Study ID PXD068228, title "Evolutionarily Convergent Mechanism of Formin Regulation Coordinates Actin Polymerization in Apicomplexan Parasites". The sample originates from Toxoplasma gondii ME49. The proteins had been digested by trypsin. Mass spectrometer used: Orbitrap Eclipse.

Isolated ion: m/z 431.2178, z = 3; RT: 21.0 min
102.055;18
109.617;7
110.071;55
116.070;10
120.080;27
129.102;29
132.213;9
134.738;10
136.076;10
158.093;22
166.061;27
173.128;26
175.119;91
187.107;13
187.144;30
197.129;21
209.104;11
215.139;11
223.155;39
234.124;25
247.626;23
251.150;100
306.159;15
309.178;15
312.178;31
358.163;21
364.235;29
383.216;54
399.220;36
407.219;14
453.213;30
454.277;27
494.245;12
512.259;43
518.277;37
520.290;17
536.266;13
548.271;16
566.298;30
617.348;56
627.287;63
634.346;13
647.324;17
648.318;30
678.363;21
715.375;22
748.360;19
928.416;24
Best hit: LHLSDVDEAHR
Posterior probability: 99%
Elemental formula: C54H86N18O19; Theoretical neutral mass: 1290.6317 Da; Share of listed intensity explained: 51%; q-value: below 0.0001; Protein: Microtubule associated protein SPM1 (SPM1, S8F1Y1); Protein's organism: Toxoplasma gondii; Neutral mass: 1290.632 Da; Residues whose order the peaks leave open: L1-H2, S4-D5
Labelled peaks: 102.055: E immonium, 110.071: H immonium, 158.093: y1-NH3, 175.119: y1, 209.104: internal AH, 223.155: a2, 247.626: y4-H2O²⁺, 251.150: b2, 312.178: y2, 364.235: b3, 383.216: y3, 453.213: internal HLSD, 494.245: y4-H2O, 512.259: y4, 566.298: b5, 627.287: y5, 928.416: y8